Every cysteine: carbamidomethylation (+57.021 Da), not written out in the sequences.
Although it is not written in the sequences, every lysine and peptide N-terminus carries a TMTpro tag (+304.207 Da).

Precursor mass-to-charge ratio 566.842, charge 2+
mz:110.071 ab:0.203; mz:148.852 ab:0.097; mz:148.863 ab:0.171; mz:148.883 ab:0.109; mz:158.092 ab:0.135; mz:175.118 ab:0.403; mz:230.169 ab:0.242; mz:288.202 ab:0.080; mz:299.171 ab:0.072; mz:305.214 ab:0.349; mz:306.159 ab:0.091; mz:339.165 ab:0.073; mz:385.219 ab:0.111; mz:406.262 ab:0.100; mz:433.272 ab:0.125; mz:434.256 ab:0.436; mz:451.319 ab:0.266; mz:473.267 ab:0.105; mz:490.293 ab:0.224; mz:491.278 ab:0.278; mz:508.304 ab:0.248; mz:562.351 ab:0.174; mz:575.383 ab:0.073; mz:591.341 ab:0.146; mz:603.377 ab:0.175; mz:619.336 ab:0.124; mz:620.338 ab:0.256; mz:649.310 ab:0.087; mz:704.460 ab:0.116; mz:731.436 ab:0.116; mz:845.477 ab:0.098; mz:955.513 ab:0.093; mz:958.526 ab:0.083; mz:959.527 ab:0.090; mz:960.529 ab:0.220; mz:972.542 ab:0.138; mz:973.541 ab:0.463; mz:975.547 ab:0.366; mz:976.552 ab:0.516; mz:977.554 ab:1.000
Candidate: QGLQNLR (prob. 0.99)
Modifications: only the fixed ones | Chemical formula: C42[13C]7H86N14[15N]2O14 | Intensity explained: 24% | Bonds covered: 6 of 6 | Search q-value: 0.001 | From protein: Syntaxin-4 (Stx4, P70452) | Observed mass: 1131.669 Da
Peaks accounted for: 175.12 [y1 +R] | 288.20 [y2 +L] | 433.27 [b1 +Q] | 490.29 [b2 +G] | 603.38 [b3 +L] | 731.44 [b4 +Q] | 845.48 [b5 +N] | 158.09 [y1-NH3] | 385.22 [y3-NH3] | 473.27 [b2-NH3] | 575.38 [a3] | 305.21 [intact tag]

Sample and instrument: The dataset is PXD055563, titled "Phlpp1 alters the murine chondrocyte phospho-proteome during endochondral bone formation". The sample originates from Mus musculus. Digested with trypsin. MS/MS acquired on Orbitrap Fusion Lumos.